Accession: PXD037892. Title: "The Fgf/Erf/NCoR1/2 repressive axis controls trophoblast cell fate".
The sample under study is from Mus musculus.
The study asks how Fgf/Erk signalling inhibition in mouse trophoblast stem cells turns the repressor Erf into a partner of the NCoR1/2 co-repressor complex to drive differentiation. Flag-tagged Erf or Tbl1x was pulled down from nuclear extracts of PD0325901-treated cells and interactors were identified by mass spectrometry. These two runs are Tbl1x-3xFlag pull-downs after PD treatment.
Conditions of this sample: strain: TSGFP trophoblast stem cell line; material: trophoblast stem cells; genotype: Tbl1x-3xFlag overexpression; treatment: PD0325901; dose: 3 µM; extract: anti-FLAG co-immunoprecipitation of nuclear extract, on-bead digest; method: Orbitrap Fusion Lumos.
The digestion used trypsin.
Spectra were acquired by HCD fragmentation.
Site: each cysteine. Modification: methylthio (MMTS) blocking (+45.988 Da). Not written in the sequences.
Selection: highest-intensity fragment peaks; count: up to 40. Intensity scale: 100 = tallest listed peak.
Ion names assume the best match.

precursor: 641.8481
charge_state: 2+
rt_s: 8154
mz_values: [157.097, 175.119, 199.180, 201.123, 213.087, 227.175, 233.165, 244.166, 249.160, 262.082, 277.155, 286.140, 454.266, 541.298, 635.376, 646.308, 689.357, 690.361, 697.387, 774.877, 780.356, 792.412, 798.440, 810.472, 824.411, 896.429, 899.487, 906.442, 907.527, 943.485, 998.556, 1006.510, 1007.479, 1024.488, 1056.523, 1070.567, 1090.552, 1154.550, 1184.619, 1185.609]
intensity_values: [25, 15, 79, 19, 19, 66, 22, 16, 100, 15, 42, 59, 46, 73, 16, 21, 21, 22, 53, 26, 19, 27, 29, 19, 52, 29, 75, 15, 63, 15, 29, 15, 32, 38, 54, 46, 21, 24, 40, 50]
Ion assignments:
y2 +PK: 244.166
y5 +PEA: 541.298
y7 +GV: 697.387
y8 +I: 810.472
y9 +P: 907.527
y9^2: 454.266
y10 +C: 1056.523
b2 +II: 227.175
a2: 199.180
What it could be:
#1 IICPIGVPEAPK | 99%
Theoretical neutral mass: 1281.6825 Da; Cleavages seen: 6 of 11; Stretches of unproven order: G6-V7, P8-A10, P11-K12